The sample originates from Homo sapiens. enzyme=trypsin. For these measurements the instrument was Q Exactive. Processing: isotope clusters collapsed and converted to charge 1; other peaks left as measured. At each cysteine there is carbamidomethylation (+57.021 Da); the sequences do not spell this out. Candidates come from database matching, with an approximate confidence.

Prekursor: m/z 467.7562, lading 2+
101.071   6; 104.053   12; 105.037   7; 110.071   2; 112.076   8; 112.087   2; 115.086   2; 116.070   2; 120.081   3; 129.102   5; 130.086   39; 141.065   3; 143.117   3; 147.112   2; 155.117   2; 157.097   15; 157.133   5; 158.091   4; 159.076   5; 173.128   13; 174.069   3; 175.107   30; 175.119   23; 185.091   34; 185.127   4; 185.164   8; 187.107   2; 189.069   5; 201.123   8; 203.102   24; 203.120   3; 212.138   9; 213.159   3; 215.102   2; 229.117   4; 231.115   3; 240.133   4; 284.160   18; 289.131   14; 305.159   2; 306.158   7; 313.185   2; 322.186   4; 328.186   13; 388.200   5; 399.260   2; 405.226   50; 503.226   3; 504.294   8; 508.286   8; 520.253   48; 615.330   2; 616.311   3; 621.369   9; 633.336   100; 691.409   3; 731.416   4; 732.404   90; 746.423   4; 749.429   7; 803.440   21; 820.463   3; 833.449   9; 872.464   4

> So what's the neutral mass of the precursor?
933.498 Da, which is the difference m/z − 1.00728 multiplied by 2.

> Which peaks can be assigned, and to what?
- 633.336: y5
- 732.404: y6
- 405.226: y3
- 520.253: y4
- 185.091: b2-H2O
- 175.107: a2
- 203.102: b2
- 175.119: y1
- 284.160: b3-H2O
- 289.131: y2-NH3
- 328.186: internal-VLD
- 173.128: internal-TV-CO
- 104.053: M immonium
- 833.449: y7
- 185.164: internal-VL-CO
- 201.123: internal-TV
- 306.158: y2
- 388.200: y3-NH3
- 229.117: internal-LD
- 158.091: y1-NH3
- 616.311: y5-NH3
- 213.159: internal-VL
- 503.226: y4-NH3
- 203.120: internal-VM-CO
- 231.115: internal-VM
- 112.087: R-NH3 immonium
- 187.107: internal-DV-CO
- 615.330: y5-H2O
- 215.102: internal-DV

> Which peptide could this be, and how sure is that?
TTVLDVMR, probability 0.99

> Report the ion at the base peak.
That's y5 at m/z 633.336, in other words the last 5 residues (LDVMR), charge 1+.

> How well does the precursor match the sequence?
Computed m/z 467.7550, giving +2.7 ppm error.